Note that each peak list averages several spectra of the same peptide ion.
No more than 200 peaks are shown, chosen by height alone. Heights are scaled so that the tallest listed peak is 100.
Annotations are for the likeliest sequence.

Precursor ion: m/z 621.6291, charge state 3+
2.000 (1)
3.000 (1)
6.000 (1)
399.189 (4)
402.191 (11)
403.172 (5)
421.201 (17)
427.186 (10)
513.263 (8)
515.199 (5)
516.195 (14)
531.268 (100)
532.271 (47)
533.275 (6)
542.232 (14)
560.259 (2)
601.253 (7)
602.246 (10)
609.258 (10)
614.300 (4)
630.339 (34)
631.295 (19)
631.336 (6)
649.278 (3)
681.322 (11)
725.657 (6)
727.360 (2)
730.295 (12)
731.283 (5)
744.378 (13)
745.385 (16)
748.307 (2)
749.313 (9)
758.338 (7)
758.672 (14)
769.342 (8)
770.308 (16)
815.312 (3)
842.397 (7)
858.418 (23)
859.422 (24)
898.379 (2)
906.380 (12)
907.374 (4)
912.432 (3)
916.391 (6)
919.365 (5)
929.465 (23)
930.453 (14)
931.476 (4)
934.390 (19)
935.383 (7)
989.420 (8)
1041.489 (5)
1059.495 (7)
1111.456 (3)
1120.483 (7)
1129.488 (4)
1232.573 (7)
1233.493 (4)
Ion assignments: y5 (531.27); y6 +V (630.34); y7 +N (744.38); y8 +N (858.42); y9 +A (929.47); y12 +SSE (1232.57); b5 (402.19); b7 +TG (560.26); b8 +A (631.30); b11 +SSE (934.39); y5-H2O (513.26); y7-NH3 (727.36); y8-NH3^2 (421.20); y9-NH3 (912.43); b11-H2O (916.39); a7 (532.27); ANNV internal (399.19); a7 iso1 (533.28); y6 iso1 (631.34); y8 iso1 (859.42); y9 iso1 (930.45); b11 iso1 (935.38)
What it could be:
- SVGASTGASSEANNVPGTEK (probable, 90%)
Mods: none; Elemental formula: C74H123N23O33; Calculated mass: 1861.8654 Da; Explained intensity: 60%

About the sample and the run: The sample is from Zea mays. These are CID spectra.